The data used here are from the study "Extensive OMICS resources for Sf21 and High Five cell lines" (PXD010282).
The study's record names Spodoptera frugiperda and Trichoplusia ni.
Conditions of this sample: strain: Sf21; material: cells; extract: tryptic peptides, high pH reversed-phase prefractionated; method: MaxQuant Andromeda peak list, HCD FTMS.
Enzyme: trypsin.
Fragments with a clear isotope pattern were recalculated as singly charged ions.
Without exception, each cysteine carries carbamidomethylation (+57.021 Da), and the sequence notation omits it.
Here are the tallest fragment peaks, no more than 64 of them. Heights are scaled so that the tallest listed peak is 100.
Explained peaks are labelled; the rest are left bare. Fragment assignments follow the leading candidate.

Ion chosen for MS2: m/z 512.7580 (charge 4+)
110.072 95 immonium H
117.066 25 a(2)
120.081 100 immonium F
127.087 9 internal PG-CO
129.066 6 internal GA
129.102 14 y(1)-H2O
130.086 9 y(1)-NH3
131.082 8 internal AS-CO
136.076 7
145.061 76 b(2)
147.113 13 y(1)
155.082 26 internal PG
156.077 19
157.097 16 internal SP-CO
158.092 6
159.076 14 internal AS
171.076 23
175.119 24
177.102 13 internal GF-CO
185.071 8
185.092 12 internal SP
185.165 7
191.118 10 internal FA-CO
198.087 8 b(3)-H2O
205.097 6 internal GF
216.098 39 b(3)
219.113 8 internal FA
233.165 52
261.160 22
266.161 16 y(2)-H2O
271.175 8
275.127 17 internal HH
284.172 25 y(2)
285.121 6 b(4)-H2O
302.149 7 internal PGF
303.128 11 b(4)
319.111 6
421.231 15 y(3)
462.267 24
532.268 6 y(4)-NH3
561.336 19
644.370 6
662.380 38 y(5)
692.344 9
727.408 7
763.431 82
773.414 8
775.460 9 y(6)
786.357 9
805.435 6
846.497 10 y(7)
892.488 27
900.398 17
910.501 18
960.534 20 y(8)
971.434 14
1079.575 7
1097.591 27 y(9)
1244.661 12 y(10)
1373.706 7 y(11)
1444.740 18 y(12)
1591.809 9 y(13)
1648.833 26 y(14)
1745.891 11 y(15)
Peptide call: SGASPGFAEFHNALLQHHK (firm)
Modified residues: none
Formula: C92H134N28O26
Theoretical neutral mass: 2047.0024 Da
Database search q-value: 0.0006
Order not shown by the fragments: S1-G2, L15-Q16